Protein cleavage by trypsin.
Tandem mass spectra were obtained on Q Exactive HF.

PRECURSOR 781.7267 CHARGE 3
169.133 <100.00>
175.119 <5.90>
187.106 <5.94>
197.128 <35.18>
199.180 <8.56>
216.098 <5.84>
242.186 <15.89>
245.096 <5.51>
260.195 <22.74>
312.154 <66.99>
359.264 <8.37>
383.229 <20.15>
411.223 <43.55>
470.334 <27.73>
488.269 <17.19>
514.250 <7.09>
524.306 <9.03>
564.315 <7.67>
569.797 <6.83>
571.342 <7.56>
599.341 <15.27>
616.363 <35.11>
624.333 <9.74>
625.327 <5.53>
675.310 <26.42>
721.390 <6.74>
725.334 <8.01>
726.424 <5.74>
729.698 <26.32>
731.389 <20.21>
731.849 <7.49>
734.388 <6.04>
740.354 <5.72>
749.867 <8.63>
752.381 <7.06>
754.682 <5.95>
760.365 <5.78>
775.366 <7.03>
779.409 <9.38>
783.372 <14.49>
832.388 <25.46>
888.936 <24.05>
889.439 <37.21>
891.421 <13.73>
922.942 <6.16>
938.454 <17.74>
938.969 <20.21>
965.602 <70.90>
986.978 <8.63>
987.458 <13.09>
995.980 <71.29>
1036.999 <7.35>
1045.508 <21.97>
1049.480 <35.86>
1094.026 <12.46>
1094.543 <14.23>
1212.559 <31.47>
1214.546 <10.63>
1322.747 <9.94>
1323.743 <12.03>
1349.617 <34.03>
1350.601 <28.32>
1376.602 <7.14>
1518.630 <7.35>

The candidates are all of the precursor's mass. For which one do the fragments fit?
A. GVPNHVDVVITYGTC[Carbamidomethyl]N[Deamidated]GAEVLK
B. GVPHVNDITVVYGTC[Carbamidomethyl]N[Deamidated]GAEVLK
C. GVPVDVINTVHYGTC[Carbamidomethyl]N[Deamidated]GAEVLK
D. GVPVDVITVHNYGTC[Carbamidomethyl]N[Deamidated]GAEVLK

C = GVPVDVINTVHYGTC[Carbamidomethyl]N[Deamidated]GAEVLK. Matched fragment ions of the b and y series: 9 for A, 9 for B, 16 for C and 13 for D.

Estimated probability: 99%
Labelled peaks:
242.186	y2-H2O
260.195	y2
312.154	int(PVD)
359.264	y3
411.223	int(VPVD)
524.306	int(PVDVI)
599.341	y6-NH3
616.363	y6
675.310	y12++
729.698	y20+++
731.389	y7
775.366	y14++
832.388	y15++
888.936	y16++
889.439	y16++ 13C
891.421	y8
938.454	y17++
986.978	y18-H2O++
987.458	y18-NH3++
995.980	y18++
1036.999	y19-NH3++
1045.508	y19++
1049.480	y10
1094.026	y20++
1212.559	y11
1349.617	y12